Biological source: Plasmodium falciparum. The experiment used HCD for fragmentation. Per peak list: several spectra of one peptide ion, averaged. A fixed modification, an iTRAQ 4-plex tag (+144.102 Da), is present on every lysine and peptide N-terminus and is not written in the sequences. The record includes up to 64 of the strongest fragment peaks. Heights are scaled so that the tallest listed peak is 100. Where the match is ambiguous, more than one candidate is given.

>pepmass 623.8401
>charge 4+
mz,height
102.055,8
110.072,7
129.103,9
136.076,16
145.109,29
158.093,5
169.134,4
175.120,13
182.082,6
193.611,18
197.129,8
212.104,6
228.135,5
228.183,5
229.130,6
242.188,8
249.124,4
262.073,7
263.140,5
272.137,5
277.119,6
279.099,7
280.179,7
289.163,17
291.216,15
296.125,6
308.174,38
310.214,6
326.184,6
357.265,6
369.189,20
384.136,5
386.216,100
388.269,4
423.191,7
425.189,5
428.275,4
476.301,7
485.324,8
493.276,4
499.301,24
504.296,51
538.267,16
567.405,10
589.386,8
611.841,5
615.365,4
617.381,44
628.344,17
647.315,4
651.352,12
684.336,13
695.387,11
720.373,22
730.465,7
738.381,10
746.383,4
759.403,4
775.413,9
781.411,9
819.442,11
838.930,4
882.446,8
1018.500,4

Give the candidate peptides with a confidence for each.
{"YPVLLSNGDKVNEFEIPGGR": 0.99}

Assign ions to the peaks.
175.120 [y1]; 289.163 [y3]; 386.216 [y4]; 193.611 [y4++]; 499.301 [y5]; 628.344 [y6]; 775.413 [y7]; 1018.500 [y9]; 695.387 [y11++]; 781.411 [y13++]; 308.174 [b1]; 504.296 [b3]; 617.381 [b4]; 730.465 [b5]; 158.093 [y1-NH3]; 272.137 [y3-NH3]; 369.189 [y4-NH3]; 280.179 [a1]; 476.301 [a3]; 589.386 [a4]; 169.134 [internal PV-CO]; 197.129 [internal PV]; 212.104 [internal PGG]; 249.124 [internal EF-CO]; 277.119 [internal EF]; 310.214 [internal PVL]; 615.365 [internal KVNE]; 102.055 [immonium E]; 136.076 [immonium Y]; 145.109 [whole tag]

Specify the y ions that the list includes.
y1, y3, y4, y5, y6, y7, y9, y11 and y13.